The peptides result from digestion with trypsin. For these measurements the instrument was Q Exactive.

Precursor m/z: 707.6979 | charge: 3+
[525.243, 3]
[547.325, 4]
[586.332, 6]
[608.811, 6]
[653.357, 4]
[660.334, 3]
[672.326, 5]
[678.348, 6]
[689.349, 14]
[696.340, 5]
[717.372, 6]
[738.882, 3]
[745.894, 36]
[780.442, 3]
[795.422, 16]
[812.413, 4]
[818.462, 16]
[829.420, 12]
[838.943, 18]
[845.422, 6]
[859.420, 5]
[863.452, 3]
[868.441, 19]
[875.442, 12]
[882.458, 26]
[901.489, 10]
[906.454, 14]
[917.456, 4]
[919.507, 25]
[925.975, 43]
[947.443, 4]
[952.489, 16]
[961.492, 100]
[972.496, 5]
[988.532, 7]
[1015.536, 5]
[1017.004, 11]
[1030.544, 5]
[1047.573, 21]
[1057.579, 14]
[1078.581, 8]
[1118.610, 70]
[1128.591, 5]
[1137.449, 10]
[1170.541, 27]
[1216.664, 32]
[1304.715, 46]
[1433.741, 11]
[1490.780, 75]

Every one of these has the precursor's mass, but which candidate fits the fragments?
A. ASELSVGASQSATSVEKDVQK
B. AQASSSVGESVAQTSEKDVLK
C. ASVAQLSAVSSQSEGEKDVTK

B: AQASSSVGESVAQTSEKDVLK. Number of matched b and y ions: 1 for A, 14 for B and 0 for C.

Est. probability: 99%
Fragment assignments: y7 = 818.46 | y8 +T = 919.51 | y9 +Q = 1047.57 | y10 +A = 1118.61 | y12 +SV = 1304.72 | y13 +E = 1433.74 | y13^2 = 717.37 | y14 +G = 1490.78 | y14^2 = 745.89 | y15^2 +V = 795.42 | y16^2 +S = 838.94 | y17^2 +S = 882.46 | y18^2 +S = 925.98 | y19^2 +A = 961.49 | y8-H2O = 901.49 | y9-NH3 = 1030.54 | y18-NH3^2 = 917.46 | y19-H2O^2 = 952.49 | y20-NH3^2 = 1017.00